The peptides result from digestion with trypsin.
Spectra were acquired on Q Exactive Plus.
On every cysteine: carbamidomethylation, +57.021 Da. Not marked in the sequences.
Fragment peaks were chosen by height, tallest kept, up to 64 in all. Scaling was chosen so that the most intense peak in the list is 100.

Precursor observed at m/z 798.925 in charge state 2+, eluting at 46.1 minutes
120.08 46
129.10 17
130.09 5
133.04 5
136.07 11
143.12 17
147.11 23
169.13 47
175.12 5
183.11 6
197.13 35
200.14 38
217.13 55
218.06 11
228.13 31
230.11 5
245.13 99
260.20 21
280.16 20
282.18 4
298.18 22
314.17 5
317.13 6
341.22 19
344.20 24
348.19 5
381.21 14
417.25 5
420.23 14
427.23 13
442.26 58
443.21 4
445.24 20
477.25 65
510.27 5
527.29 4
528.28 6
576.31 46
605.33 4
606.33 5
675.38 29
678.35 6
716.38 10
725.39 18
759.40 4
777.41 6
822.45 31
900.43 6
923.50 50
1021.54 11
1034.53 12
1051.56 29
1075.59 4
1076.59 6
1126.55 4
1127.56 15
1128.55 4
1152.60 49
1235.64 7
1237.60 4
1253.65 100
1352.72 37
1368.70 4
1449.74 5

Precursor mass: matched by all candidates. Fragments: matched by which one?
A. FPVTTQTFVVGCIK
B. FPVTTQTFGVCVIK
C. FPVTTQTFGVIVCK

Answer A: FPVTTQTFVVGCIK. Number of matched b and y ions: 17 for A, 13 for B and 12 for C.

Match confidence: 0.99
Labelled peaks: 120.08 is imm. F; 129.10 is y1-H2O; 130.09 is y1-NH3; 133.04 is imm. C(cam); 147.11 is y1; 169.13 is internal PV-CO; 197.13 is internal PV; 217.13 is a2; 218.06 is internal GC; 230.11 is internal TQ; 245.13 is b2; 260.20 is y2; 280.16 is internal PVT-H2O; 298.18 is internal PVT; 317.13 is internal VGC; 344.20 is b3; 348.19 is internal TFV; 417.25 is a4; 420.23 is y3; 427.23 is b4-H2O; 445.24 is b4; 477.25 is y4; 528.28 is b5-H2O; 576.31 is y5; 675.38 is y6; 716.38 is y13-H2O^2; 725.39 is y13^2; 822.45 is y7; 923.50 is y8; 1021.54 is b9; 1034.53 is y9-NH3; 1051.56 is y9; 1152.60 is y10; 1235.64 is y11-H2O; 1253.65 is y11; 1352.72 is y12